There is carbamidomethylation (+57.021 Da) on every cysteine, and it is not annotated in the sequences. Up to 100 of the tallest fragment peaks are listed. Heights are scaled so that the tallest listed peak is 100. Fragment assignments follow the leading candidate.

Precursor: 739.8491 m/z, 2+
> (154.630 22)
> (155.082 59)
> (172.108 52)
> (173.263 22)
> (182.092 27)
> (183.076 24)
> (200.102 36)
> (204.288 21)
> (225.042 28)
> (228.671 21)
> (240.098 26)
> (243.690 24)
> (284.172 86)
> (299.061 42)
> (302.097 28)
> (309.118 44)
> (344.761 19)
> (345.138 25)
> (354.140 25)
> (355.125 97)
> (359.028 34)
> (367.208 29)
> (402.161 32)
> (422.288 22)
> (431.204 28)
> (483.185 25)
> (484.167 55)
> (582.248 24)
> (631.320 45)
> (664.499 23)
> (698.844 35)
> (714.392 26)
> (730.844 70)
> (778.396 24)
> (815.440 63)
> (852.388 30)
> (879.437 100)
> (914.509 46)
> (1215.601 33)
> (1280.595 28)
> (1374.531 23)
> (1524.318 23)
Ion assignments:
y2 284.172
y3 431.204
y5 631.320
y6 778.396
y7 879.437
b2 200.102
y3-CH4SO 367.208
y6-CH4SO 714.392
y7-CH4SO 815.440
y8-CH4SO 914.509
y11-CH4SO 1215.601
b2-H2O 182.092
b2-NH3 183.076
b3-NH3 240.098
b4-H2O 354.140
b4-NH3 355.125
b5-H2O 483.185
b5-NH3 484.167
b6-H2O 582.248
a2 172.108
precursor-H2O²⁺ 730.844
internal GDE 302.097
Ranked matches:
1. QAGDEVTFSIM[+15.9949]HK 0.99
Chemical formula: C63H99N17O22S; Mass error: -2.4 ppm; Share of listed intensity explained: 63%; Bonds covered: 6 of 12; Observed mass: 1477.684 Da; Order not shown by the fragments: Q1-A2, G3-V6, S9-I10, H12-K13

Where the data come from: Phages purified on CsCl gradient, dialyzed, acetone precipitated, urea denatured, reduced/alkylated, C18 SPE cleanup, overnight trypsin digestion; nano-LC on C18 EasySpray column, 90 min gradient, DDA on Orbitrap Fusion Lumos. Sample conditions: organism: Escherichia phage; strain: phi315; material: CsCl-purified phage particles; shiga toxin gene: absent. The peptides come from proteins digested with trypsin. Acquired on Orbitrap Fusion Lumos with HCD.